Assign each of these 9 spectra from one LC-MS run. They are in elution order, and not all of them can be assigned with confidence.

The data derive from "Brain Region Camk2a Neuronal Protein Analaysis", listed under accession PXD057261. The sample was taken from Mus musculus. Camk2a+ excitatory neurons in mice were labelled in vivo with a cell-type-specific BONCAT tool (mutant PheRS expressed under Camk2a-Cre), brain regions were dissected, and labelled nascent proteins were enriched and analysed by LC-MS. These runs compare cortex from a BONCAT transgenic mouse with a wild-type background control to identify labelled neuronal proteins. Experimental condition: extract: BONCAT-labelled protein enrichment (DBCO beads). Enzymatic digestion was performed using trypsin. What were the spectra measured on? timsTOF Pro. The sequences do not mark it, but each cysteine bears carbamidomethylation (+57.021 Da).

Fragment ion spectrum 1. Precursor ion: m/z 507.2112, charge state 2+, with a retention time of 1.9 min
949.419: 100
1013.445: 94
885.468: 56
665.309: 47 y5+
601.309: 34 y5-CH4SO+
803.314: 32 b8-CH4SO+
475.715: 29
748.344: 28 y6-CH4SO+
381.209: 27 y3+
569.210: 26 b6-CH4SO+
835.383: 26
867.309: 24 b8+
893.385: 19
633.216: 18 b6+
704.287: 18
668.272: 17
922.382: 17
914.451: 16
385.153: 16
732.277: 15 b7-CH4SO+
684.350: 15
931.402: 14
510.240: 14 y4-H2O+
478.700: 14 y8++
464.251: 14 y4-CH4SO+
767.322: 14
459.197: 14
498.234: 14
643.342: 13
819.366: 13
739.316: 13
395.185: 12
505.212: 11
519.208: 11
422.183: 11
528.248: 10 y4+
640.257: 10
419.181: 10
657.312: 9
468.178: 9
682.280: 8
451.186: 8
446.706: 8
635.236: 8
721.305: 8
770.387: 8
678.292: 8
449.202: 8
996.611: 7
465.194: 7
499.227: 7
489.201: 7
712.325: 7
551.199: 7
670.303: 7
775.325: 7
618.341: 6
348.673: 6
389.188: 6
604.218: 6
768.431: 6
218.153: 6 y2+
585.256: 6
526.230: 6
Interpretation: GGSM(ox)HM(ox)YAK
Confidence: good, 90%
Close rivals: none in contention
PTMs: oxidation on M4 and oxidation on M6 | Mass error: -2.8 ppm | Intensity explained: 29% | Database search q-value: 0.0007 | Order not shown by the fragments: G2-M4

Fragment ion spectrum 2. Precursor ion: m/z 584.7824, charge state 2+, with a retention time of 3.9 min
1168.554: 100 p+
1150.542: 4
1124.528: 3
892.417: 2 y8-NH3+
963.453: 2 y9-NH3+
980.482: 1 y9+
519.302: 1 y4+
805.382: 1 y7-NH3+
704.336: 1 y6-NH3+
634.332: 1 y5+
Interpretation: TSASTSDSTRR
Confidence: good, 90%
Close rivals: none in contention
PTMs: none | Mass error: +1.9 ppm | Intensity explained: 94% | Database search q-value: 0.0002 | Order not shown by the fragments: T1-S2, A3-S6, S8-R11

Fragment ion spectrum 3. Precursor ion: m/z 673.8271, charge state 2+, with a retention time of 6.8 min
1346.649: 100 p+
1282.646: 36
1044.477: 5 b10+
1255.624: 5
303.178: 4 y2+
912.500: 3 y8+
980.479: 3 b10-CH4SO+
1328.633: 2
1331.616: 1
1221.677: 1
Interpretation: M(ox)TADGRLPADQR
Confidence: tentative, 60%
Close rivals: none in contention

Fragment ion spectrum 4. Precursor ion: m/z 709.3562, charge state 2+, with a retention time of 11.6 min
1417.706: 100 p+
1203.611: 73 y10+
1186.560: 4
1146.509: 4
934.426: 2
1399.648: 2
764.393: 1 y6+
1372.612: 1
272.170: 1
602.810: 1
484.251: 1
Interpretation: VDPGERPESYLR
Confidence: tentative, 60%
Close rivals: none in contention

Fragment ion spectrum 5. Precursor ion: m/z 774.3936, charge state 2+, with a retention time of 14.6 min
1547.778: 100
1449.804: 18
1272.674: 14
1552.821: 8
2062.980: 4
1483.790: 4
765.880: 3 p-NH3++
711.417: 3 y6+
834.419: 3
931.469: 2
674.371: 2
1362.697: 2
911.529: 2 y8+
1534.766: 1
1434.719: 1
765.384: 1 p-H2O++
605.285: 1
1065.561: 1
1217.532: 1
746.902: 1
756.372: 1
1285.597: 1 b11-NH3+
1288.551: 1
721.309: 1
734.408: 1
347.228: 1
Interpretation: FDM(ox)QVTVPRPDVK
Confidence: tentative, 60%
Close rivals: none in contention

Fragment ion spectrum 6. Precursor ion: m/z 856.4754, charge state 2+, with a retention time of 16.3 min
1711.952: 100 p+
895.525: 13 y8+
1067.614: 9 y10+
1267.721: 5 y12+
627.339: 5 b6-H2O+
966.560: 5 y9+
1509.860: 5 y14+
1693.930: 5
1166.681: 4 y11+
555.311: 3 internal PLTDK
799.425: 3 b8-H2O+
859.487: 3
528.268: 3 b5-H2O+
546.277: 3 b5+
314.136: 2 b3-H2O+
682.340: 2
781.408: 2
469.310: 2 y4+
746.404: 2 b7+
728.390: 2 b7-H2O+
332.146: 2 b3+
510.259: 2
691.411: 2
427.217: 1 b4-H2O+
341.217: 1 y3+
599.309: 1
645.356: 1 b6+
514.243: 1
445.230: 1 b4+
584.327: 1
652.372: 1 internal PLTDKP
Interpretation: TTELTVTAPLTDKPPK
Confidence: firm, 99%
Close rivals: none in contention
PTMs: none | Mass error: -2.4 ppm | Intensity explained: 90% | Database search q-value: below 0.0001 | Order not shown by the fragments: P9-D12, P14-K16

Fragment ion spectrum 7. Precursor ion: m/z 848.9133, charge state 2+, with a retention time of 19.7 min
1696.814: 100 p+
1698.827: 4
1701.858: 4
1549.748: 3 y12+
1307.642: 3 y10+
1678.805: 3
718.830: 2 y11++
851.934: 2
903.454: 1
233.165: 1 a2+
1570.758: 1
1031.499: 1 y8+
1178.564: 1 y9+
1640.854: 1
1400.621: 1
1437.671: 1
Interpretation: FLEEFENNLEREK
Confidence: good, 90%
Close rivals: none in contention
PTMs: none | Mass error: +1.0 ppm | Intensity explained: 86% | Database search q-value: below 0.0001 | Order not shown by the fragments: E6-K13

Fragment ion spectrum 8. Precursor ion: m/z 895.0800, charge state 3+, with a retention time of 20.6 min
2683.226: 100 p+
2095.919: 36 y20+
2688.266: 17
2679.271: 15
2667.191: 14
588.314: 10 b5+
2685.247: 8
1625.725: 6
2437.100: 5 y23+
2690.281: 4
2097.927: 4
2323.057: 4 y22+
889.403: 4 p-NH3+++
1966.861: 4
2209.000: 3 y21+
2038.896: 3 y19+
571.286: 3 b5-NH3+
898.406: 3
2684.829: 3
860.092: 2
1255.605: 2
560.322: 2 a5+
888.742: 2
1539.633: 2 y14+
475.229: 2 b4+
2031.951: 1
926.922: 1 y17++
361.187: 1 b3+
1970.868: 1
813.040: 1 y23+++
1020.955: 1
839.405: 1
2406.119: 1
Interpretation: VFNNIGADLLSGSESENREDGM(ox)QGK
Confidence: good, 90%
Close rivals: none in contention
PTMs: oxidation on M22 | Mass error: -0.4 ppm | Intensity explained: 67% | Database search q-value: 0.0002 | Order not shown by the fragments: V1-F2, A7-D8, L9-S11, G12-K25

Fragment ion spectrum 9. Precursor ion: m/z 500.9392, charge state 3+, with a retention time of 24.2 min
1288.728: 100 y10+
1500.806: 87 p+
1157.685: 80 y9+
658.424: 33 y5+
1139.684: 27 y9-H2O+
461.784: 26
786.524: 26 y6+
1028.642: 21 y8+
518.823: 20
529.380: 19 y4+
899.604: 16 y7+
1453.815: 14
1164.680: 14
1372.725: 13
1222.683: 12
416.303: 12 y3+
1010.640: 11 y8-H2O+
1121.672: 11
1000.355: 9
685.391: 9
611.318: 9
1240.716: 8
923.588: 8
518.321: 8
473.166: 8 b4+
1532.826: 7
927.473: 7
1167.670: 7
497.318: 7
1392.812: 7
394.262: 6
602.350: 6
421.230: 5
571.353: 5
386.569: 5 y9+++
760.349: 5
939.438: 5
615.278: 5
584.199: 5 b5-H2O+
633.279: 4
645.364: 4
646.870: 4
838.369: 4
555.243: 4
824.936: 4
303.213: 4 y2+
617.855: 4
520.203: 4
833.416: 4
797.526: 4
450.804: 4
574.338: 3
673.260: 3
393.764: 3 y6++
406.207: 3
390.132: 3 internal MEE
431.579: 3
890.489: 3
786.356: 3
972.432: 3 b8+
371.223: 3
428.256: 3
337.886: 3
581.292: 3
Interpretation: (pyro)-QTMEELKELLKR
Confidence: firm, 99%
Close rivals: none in contention
PTMs: cyclisation to pyroglutamate on the N-terminus | Mass error: -4.0 ppm | Intensity explained: 60% | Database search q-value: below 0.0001 | Order not shown by the fragments: Q1-T2, K11-R12